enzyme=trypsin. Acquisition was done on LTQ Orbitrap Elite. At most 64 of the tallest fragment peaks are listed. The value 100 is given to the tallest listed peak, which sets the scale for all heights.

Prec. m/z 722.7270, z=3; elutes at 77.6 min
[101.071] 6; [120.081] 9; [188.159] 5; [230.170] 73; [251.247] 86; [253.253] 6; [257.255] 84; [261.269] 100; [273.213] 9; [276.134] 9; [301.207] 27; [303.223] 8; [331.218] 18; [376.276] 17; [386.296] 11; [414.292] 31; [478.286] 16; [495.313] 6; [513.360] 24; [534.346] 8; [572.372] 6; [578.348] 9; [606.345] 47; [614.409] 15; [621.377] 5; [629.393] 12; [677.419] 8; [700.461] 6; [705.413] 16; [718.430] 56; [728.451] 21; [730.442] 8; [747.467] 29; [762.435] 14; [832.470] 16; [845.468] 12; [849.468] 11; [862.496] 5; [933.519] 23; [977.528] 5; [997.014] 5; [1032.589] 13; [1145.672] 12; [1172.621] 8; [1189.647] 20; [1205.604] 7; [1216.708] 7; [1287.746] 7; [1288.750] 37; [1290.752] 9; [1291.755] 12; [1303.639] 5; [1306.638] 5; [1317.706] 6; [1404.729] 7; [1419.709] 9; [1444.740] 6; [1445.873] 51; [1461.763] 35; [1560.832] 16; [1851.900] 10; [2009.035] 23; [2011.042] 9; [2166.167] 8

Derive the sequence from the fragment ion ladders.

In neutral form, the 3+ precursor at m/z 722.7270 has a mass of 2165.159 Da.

The y series is read from the C-terminus and starts from water plus a proton (19.018):
y1 376.276: +357.258 = K(+229.16)
y 747.467: +371.191 = a stretch that the mass alone does not identify
y 862.496: +115.029 = D
y 1189.647: +327.151 = a stretch that the mass alone does not identify
y 1317.706: +128.059 = Q
y 1404.729: +87.023 = S
y 1461.763: +57.034 = G
y 1560.832: +99.069 = V
MH+ - last y ion: 605.33 = a stretch that the mass alone does not identify

The b series is read from the N-terminus and starts from a proton (1.007):
b1 331.218: +330.211 = T with the terminal +229.16
b2 478.286: +147.068 = F
b3 606.345: +128.059 = Q
b4 705.413: +99.068 = V
b5 762.435: +57.022 = G
b6 849.468: +87.033 = S
b7 977.528: +128.060 = Q
b 1205.604: +228.076 = a gap that fits M + P, or N + N (order open)
b 1419.709: +214.105 = a gap that fits D + V (order open)

Across the two ladders, b 1205.604 to the complement of y 862.496: 99.07 = V

These steps get as far as [+229.1629]-TFQVGSQ[228.076]VD[371.191]K[+229.1629], leaving the gaps open.

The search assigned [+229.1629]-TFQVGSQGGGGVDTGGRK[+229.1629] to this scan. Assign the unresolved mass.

GGGG accounts for the 228.076 gap (calc. 228.086).
TGGR accounts for the 371.191 gap (calc. 371.192).
Total: 2165.159 Da calculated, 2165.159 Da from the precursor.

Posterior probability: 99%
Peak labels:
101.071 → imm(Q)
120.081 → imm(F)
230.170 → tag ion
303.223 → a1
331.218 → b1
376.276 → y1
478.286 → b2
572.372 → y3-NH3
578.348 → a3
606.345 → b3
629.393 → y4-NH3
677.419 → a4
705.413 → b4
730.442 → y5-NH3
747.467 → y5
762.435 → b5
845.468 → y6-NH3
849.468 → b6
862.496 → y6
977.528 → b7
1172.621 → y11-NH3
1189.647 → y11
1205.604 → b11
1317.706 → y12
1404.729 → y13
1419.709 → b13
1444.740 → y14-NH3
1461.763 → y14
1560.832 → y15
2166.167 → parent
Likely co-fragmented peptide: [+229.1629]-AIVTNPSGTK[+229.1629] (2+), giving b2 414.292, b3 513.360, y3 534.346, b4 614.409, y4 621.377, y5 718.430, b5 728.451, y6 832.470, y7 933.519, y8 1032.589, y9 1145.672